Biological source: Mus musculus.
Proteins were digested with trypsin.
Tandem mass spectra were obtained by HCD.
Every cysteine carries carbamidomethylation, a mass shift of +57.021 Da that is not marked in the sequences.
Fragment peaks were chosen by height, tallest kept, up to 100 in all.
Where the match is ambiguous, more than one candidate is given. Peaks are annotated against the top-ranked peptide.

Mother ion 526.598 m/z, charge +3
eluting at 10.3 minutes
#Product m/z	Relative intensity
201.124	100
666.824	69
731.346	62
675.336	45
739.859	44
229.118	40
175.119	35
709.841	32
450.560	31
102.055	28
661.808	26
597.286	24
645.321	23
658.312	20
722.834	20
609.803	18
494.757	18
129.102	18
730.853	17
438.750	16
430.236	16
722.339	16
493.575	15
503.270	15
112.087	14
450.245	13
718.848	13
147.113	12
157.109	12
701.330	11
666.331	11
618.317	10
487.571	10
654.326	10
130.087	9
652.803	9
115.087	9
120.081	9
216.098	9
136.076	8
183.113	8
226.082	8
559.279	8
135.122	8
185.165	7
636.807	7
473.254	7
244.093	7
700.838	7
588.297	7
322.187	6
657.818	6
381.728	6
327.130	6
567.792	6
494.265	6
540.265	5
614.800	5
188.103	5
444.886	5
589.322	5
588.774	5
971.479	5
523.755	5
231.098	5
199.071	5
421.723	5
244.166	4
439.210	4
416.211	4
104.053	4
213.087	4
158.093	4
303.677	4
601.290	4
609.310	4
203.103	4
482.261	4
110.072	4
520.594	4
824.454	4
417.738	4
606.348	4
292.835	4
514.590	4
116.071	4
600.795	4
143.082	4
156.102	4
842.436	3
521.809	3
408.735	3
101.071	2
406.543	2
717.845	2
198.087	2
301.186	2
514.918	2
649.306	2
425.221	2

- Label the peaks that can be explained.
  y1 (175.12), y2 (322.19), y3 (450.25), y4 (606.35), y4^2+ (303.68), y5^2+ (381.73), y6^2+ (438.75), y7^2+ (503.27), y8^2+ (567.79), y9^2+ (618.32), y10^2+ (675.34), y10^3+ (450.56), y11^2+ (739.86), y11^3+ (493.58), b2 (229.12), y1-H2O (157.11), y1-NH3 (158.09), y4-NH3 (589.32), y6-NH3^2+ (430.24), y7-H2O^2+ (494.27), y7-NH3^2+ (494.76), y8-NH3^2+ (559.28), y9-H2O^2+ (609.31), y9-NH3^2+ (609.80), y10-H2O^2+ (666.33), y10-NH3^2+ (666.82), y11-H2O^2+ (730.85), y11-NH3^2+ (731.35), a2 (201.12), prec-H2O^3+ (520.59), internal NT-CO (188.10), internal NT-H2O (198.09), internal TE-CO (203.10), internal TE-H2O (213.09), internal NT (216.10), internal EN-H2O (226.08), internal TE (231.10), internal EN (244.09), Imm-Q (101.07), Imm-E (102.06), Imm-R-NH3 (112.09), Imm-F (120.08)

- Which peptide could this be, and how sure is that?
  {"VENTEENRRQFR": "99%"}